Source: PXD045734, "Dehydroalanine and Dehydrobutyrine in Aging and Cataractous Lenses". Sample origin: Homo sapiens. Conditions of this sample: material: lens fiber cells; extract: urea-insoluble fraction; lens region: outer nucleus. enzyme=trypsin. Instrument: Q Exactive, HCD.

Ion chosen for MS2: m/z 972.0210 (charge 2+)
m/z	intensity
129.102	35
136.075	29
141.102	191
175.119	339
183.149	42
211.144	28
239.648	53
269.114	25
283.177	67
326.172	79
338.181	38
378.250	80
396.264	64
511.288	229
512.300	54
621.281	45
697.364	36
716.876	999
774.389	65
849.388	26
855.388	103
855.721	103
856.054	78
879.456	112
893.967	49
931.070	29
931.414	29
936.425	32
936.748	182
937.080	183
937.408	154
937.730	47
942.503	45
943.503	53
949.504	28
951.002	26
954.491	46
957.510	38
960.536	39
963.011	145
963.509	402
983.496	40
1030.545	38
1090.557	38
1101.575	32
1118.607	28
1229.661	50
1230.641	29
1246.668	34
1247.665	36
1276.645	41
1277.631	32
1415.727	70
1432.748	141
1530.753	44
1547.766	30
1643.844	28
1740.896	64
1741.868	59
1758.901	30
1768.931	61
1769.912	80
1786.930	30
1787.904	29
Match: [Carbamidomethyl]-KPIDWGAASPAVQSFRR
How sure: 50%
Competing matches: K[Carbamidomethyl]PIDWGAASPAVQSFRR - 35%
Too few site-determining ions to place the modification firmly.
Protein: Gamma-crystallin S (CRYGS, P22914); Protein positions: 159-175; Organism: Homo sapiens; Precursor neutral mass: 1942.027 Da
Assigned peaks (best match): 175.119 -> y1; 183.149 -> int. PI-CO; 211.144 -> int. PI; 283.177 -> b2; 326.172 -> int. PID; 378.250 -> b3-H2O; 396.264 -> b3; 511.288 -> b4; 697.364 -> b5; 716.876 -> y13²⁺; 774.389 -> y14²⁺; 879.456 -> y16²⁺; 943.503 -> y8-NH3; 960.536 -> y8; 963.011 -> parent-H2O²⁺; 963.509 -> parent-NH3²⁺; 983.496 -> b9; 1030.545 -> y9-NH3; 1101.575 -> y10-NH3; 1118.607 -> y10; 1246.668 -> y12; 1247.665 -> y12 13C; 1415.727 -> y13-NH3; 1432.748 -> y13; 1530.753 -> y14-NH3; 1547.766 -> y14; 1643.844 -> y15-NH3; 1740.896 -> y16-NH3; 1768.931 -> b16